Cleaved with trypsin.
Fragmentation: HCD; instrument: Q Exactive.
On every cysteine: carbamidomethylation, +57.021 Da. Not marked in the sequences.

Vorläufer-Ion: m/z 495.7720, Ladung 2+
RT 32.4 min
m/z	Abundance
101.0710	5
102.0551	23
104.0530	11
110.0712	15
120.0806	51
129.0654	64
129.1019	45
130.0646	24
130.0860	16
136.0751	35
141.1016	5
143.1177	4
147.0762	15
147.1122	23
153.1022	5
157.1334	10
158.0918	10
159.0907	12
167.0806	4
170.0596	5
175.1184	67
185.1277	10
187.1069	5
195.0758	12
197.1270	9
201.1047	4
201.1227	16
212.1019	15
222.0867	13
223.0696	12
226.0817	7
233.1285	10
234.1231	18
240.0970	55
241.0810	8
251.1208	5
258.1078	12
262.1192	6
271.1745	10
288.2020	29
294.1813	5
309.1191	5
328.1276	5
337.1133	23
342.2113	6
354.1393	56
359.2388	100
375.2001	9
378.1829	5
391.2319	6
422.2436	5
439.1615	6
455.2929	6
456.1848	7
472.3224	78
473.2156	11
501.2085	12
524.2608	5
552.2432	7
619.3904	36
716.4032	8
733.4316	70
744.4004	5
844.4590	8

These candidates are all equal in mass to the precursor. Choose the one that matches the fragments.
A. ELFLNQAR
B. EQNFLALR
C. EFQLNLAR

B
b and y ions that find a matching peak: 1 for A, 7 for B and 2 for C.

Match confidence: very high
Identified fragments: 101.0710 imm. Q, 102.0551 a1, 120.0806 imm. F, 157.1334 LA-CO internal, 158.0918 y1-NH3, 175.1184 y1, 185.1277 LA internal, 234.1231 NF-CO internal, 240.0970 b2-H2O, 241.0810 b2-NH3, 258.1078 b2, 262.1192 NF internal, 271.1745 y2-NH3, 288.2020 y2, 342.2113 y3-NH3, 354.1393 b3-H2O, 359.2388 y3, 375.2001 NFL internal, 455.2929 y4-NH3, 472.3224 y4, 501.2085 b4-H2O, 619.3904 y5, 716.4032 y6-NH3, 733.4316 y6, 844.4590 y7-NH3